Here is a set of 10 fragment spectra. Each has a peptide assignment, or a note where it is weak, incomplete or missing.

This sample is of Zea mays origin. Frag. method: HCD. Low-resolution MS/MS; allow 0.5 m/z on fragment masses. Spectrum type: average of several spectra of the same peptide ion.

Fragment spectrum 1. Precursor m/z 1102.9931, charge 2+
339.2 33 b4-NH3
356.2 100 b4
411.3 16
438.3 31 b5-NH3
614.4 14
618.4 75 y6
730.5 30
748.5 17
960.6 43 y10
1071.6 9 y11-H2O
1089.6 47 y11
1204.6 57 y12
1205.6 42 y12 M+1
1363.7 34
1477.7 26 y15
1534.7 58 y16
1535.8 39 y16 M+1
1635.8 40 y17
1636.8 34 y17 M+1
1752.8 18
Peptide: AAVNVDTGDSADEAAAEAAAEEK
Confidence in the match: 90%
Lower-ranked matches: -
Monoisotopic mass: 2203.9717 Da | Stretches of unproven order: A1-N4, V5-D6, D9-A11, A14-E17, A18-K23

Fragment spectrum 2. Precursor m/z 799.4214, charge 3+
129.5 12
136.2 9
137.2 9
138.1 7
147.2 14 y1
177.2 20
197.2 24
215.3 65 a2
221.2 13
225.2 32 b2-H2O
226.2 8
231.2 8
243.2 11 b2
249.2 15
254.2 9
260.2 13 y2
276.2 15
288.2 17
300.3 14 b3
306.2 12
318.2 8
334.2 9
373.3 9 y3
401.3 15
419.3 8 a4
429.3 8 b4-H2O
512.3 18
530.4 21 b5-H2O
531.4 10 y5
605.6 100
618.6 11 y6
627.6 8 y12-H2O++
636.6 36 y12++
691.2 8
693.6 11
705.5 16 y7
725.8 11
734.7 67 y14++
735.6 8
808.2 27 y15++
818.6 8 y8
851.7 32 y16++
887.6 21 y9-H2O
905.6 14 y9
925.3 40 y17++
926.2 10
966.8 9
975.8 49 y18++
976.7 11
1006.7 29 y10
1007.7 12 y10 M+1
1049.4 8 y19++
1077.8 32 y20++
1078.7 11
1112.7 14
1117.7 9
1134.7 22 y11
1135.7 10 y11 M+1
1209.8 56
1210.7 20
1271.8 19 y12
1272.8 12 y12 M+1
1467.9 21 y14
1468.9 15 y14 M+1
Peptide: ELGFTFSFPVHQTSISSGTLIK
Confidence in the match: 99%
Lower-ranked matches: -
Monoisotopic mass: 2395.2424 Da | Stretches of unproven order: E1-L2, P9-V10, G18-T19

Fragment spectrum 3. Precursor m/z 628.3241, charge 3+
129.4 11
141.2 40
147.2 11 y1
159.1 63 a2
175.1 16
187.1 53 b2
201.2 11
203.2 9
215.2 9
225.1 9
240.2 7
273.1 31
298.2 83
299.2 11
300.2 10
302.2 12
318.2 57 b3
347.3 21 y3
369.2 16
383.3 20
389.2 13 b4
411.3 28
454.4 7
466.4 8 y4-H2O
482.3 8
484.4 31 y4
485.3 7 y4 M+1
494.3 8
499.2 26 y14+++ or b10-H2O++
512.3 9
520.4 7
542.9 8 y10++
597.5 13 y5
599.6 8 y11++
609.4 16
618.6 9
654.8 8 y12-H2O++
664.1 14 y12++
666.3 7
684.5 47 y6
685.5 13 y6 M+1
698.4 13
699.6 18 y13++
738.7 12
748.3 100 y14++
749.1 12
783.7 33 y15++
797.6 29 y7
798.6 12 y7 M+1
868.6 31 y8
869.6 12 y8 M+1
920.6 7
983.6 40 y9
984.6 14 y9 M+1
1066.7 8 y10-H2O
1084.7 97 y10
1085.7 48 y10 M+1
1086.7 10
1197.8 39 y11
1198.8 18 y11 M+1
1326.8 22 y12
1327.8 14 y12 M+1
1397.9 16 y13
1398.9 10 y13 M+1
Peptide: DAMAPAEITDALSLHSIK
Confidence in the match: 99%
Lower-ranked matches: -
Monoisotopic mass: 1881.9506 Da | Stretches of unproven order: D1-A2, S16-I17

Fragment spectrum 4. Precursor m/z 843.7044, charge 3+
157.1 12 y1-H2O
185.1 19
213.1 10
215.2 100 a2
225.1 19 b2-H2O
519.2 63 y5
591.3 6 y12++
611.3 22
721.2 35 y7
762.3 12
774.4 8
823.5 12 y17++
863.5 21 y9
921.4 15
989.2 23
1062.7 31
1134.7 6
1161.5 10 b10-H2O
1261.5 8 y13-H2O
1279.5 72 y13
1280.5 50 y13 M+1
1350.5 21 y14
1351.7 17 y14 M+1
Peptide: ELVFTM[Oxidation]FGTHAPDFGAASDGDGDR
Confidence in the match: 90%
Lower-ranked matches: -
Monoisotopic mass: 2528.0914 Da | Stretches of unproven order: E1-F7, G8-H10, D13-G15, S18-D19, G20-R24

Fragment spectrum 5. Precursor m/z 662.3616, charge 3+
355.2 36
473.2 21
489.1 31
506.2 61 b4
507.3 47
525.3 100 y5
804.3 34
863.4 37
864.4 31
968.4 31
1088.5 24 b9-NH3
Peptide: DKYVETQQLLLQ[Deamidated]IAGHK
Confidence in the match: 35%
Lower-ranked matches: DKYVETQQ[Deamidated]LLLQIAGHK (15%); DKYVETQ[Deamidated]QLLLQIAGHK (5%)

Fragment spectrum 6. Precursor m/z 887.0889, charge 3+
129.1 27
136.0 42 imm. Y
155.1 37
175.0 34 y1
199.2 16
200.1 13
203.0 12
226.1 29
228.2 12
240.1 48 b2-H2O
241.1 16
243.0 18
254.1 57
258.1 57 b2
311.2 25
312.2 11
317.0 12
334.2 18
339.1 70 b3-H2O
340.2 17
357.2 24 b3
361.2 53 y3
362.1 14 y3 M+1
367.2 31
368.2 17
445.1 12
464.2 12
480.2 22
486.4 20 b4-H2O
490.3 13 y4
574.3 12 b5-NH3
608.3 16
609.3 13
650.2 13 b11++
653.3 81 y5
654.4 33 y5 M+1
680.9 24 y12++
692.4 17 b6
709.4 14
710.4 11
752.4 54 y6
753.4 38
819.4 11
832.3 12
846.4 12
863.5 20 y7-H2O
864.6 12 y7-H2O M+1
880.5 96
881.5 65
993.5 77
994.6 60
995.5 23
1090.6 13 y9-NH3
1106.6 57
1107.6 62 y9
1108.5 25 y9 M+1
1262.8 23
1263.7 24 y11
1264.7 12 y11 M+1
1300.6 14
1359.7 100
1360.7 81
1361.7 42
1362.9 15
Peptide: EQVFSTYSDNQPGVLIQ[Deamidated]VYEGER
Confidence in the match: 90%
Lower-ranked matches: -
Monoisotopic mass: 2658.2449 Da | From protein: Heat shock 70 kDa protein (HSP70, P11143) | Position in protein: 427-449 | Taxon: Zea mays | Stretches of unproven order: E1-Q2, F4-T6, Y7-Q11, G13-V14, L15-Q17, G21-E22

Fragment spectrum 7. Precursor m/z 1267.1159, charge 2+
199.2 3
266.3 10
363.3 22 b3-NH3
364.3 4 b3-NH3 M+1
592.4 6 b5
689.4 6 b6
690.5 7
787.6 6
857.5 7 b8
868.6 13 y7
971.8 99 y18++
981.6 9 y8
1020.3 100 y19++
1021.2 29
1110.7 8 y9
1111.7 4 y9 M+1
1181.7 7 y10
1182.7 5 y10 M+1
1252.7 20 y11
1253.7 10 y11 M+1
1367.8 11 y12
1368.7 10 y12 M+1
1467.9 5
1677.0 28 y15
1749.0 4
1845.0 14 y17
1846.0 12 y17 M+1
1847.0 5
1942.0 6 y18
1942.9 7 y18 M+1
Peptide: DYTDPPPAPLVDAAELGSWSLYR
Confidence in the match: 90%
Lower-ranked matches: -
Monoisotopic mass: 2532.2173 Da | From protein: Aquaporin PIP2-2 (PIP2-2, Q9ATM8) | Position in protein: 20-42 | Taxon: Zea mays | Stretches of unproven order: D1-D4, P7-A8, P9-V11, G17-R23

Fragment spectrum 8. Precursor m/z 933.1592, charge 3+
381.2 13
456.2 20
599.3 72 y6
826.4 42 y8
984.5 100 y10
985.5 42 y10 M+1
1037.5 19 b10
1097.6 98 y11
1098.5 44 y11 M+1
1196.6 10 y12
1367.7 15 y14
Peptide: ANVDPALVQEVFFGNVLSANLGQAPAR
Confidence in the match: 90%
Lower-ranked matches: -
Monoisotopic mass: 2796.4559 Da | Stretches of unproven order: A1-E10, V11-F13, G14-N15, S18-A19, N20-L21, G22-R27

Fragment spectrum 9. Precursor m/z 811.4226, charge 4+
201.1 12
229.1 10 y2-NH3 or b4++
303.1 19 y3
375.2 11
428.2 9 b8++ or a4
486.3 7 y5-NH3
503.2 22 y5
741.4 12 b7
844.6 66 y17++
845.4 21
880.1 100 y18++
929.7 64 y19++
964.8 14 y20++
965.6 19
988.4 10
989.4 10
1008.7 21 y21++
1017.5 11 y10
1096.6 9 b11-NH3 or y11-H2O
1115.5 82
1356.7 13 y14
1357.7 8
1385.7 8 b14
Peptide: EKVVGIDLGTTNSAVAAMEGGKPTVVTNAEGAR
Confidence in the match: 90%
Lower-ranked matches: -
Monoisotopic mass: 3241.6613 Da | Stretches of unproven order: E1-D7, L8-N12, A17-E19, G20-P23, T24-N28, A29-E30, G31-R33

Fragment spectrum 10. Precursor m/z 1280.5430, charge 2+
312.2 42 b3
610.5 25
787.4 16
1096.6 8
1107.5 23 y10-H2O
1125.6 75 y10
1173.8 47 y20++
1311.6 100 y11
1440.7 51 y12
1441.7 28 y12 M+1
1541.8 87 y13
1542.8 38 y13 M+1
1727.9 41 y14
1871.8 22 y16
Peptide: DVPVYDGSWTEWEGQSDSDYPK
Confidence in the match: 90%
Lower-ranked matches: -
Monoisotopic mass: 2559.0714 Da | Stretches of unproven order: D1-V2, V4-D6, G7-S8, E13-K22